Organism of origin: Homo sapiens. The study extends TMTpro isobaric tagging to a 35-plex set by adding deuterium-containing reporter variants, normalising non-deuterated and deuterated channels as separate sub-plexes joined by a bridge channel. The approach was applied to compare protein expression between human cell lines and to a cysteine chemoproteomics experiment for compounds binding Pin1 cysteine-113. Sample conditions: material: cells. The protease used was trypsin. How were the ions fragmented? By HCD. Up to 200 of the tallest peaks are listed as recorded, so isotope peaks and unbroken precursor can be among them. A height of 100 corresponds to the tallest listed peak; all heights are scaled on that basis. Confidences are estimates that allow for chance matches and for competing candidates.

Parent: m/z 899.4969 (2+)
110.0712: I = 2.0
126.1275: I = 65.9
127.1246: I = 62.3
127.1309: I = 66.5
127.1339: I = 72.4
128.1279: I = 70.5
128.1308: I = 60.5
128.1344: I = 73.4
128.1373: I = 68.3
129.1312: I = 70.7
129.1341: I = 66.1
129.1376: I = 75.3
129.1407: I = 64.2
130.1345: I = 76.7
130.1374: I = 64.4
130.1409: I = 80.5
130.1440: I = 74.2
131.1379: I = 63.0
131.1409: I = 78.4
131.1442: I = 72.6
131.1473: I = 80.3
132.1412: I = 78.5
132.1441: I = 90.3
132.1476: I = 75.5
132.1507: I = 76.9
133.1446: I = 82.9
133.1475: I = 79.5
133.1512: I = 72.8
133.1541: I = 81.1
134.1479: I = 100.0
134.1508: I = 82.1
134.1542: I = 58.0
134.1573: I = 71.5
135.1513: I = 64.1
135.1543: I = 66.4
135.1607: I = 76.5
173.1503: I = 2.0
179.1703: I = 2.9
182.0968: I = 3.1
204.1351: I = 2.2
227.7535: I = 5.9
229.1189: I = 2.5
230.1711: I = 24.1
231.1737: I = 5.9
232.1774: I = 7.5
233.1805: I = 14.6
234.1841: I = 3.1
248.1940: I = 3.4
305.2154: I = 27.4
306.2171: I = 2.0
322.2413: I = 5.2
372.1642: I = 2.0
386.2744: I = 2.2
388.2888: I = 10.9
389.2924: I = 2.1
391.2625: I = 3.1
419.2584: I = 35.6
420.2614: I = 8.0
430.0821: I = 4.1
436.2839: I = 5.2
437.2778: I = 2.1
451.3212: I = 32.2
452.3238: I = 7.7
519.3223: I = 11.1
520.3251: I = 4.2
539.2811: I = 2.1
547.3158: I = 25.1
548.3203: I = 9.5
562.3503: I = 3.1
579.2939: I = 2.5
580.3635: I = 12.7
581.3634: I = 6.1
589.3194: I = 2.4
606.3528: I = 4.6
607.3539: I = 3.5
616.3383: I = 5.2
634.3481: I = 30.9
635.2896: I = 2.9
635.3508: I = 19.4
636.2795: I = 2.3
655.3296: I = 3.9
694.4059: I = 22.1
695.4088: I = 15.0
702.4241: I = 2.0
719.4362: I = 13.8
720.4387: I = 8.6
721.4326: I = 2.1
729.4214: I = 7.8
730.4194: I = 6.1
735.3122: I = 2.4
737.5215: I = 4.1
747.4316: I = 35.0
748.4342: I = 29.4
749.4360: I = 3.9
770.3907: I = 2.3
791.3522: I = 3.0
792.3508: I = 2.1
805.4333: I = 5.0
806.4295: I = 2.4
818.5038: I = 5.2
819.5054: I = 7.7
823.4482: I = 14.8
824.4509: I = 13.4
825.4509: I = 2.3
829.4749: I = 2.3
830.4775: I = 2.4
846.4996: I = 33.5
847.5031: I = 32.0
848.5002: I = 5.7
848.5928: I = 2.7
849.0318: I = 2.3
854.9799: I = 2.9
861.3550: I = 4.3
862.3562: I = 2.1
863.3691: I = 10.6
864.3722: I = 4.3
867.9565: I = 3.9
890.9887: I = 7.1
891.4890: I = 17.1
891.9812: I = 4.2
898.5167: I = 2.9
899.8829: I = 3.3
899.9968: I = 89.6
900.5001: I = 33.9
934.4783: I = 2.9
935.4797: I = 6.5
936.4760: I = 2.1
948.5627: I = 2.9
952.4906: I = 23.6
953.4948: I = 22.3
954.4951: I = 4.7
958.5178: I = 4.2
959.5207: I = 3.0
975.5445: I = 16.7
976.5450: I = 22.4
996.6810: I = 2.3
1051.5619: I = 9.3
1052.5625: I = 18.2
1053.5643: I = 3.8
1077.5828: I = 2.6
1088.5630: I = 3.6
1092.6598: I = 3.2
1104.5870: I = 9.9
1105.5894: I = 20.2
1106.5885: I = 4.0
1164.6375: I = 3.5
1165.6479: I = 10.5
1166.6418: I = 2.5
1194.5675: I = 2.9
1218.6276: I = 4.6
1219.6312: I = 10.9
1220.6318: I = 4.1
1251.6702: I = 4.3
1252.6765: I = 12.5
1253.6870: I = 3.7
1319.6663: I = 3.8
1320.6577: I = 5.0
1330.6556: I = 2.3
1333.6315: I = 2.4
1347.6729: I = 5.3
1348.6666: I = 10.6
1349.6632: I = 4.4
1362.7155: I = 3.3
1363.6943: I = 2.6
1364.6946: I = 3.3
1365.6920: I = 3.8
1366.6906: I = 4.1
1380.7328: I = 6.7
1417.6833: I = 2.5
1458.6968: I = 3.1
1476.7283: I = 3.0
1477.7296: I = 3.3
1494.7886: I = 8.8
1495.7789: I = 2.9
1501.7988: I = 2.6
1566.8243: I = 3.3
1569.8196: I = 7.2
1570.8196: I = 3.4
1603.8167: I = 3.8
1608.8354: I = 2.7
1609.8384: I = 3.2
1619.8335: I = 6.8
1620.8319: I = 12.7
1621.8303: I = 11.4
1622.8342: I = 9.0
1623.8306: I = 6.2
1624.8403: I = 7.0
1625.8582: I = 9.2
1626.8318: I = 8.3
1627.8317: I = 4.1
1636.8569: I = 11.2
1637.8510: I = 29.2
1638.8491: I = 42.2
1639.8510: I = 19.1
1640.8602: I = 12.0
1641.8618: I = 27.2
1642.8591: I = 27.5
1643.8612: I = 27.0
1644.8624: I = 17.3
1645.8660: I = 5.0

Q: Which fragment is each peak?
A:
451.3212	y1+ +K[TMTpro]
580.3635	y2+ +E
694.4059	y3+ +N
823.4482	y4+ +E
952.4906	y5+ +E
1051.5619	y6+ +V
1164.6375	y7+ +L
1251.6702	y8+ +S
419.2584	b1+ +[TMTpro]-N
547.3158	b2+ +Q
634.3481	b3+ +S
747.4316	b4+ +L
846.4996	b5+ +V
975.5445	b6+ +E
1104.5870	b7+ +E
1218.6276	b8+ +N
1347.6729	b9+ +E
562.3503	y2-H2O+
805.4333	y4-H2O+
934.4783	y5-H2O+
1362.7155	y9-NH3+
616.3383	b3-H2O+
729.4214	b4-H2O+
829.4749	b5-NH3+
958.5178	b6-NH3+
1330.6556	b9-NH3+
391.2625	a1+
519.3223	a2+
606.3528	a3+
719.4362	a4+
818.5038	a5+
890.9887	precursor-NH3++
229.1189	int VE
305.2154	whole tag
126.1275	reporter
127.1246	reporter
127.1309	reporter
127.1339	reporter
128.1279	reporter
128.1308	reporter
128.1344	reporter
128.1373	reporter
129.1312	reporter
129.1341	reporter
129.1376	reporter
129.1407	reporter
130.1345	reporter
130.1374	reporter
130.1409	reporter
130.1440	reporter
131.1379	reporter
131.1409	reporter
131.1442	reporter
131.1473	reporter
132.1412	reporter
132.1441	reporter
132.1476	reporter
132.1507	reporter
133.1446	reporter
133.1475	reporter
133.1512	reporter
133.1541	reporter
134.1479	reporter
134.1508	reporter
134.1542	reporter
134.1573	reporter
135.1513	reporter
135.1543	reporter
135.1607	reporter
306.2171	whole tag 13C
420.2614	b1+ 13C
452.3238	y1+ 13C
520.3251	a2+ 13C
548.3203	b2+ 13C
581.3634	y2+ 13C
607.3539	a3+ 13C
635.3508	b3+ 13C
695.4088	y3+ 13C
720.4387	a4+ 13C
730.4194	b4-H2O+ 13C
748.4342	b4+ 13C
749.4360	b4+ 13C2
806.4295	y4-H2O+ 13C
824.4509	y4+ 13C
825.4509	y4+ 13C2
830.4775	b5-NH3+ 13C
847.5031	b5+ 13C
848.5002	b5+ 13C2
953.4948	y5+ 13C
954.4951	y5+ 13C2
959.5207	b6-NH3+ 13C

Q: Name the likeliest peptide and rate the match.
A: [TMTpro]-NQSLVEENEK[TMTpro]
Confidence: 0.99
Not ruled out: n/a

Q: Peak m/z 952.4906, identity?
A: For m/z 952.4906, the assignment is y5+: the last 5 residues (EENEK), charge 1+.

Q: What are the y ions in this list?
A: y1, y2, y3, y4, y5, y6, y7 and y8.